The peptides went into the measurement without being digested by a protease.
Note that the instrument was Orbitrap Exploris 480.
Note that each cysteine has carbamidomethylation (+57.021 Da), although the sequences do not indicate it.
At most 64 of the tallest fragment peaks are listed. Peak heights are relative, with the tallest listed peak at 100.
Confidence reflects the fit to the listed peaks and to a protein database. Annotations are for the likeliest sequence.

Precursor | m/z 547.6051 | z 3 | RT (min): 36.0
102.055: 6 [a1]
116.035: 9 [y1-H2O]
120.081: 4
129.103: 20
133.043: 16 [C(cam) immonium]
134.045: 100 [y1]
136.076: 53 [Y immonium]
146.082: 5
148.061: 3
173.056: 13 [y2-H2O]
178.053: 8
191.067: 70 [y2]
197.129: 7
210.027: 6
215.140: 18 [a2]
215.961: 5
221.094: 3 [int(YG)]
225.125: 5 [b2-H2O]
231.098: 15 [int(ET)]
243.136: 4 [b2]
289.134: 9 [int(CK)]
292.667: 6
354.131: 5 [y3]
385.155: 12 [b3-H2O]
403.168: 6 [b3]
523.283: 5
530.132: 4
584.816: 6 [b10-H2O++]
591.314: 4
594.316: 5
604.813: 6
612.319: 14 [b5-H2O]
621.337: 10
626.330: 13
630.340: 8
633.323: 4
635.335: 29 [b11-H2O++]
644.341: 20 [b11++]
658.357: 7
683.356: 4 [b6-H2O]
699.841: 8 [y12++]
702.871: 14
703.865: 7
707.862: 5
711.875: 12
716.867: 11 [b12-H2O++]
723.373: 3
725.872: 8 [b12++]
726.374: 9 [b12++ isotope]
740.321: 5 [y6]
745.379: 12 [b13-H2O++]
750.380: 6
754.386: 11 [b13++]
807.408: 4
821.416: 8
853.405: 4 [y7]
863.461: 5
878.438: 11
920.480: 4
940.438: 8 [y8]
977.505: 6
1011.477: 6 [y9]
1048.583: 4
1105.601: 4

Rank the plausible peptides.
ELCKVASLRETYGD
Probability correct: 0.99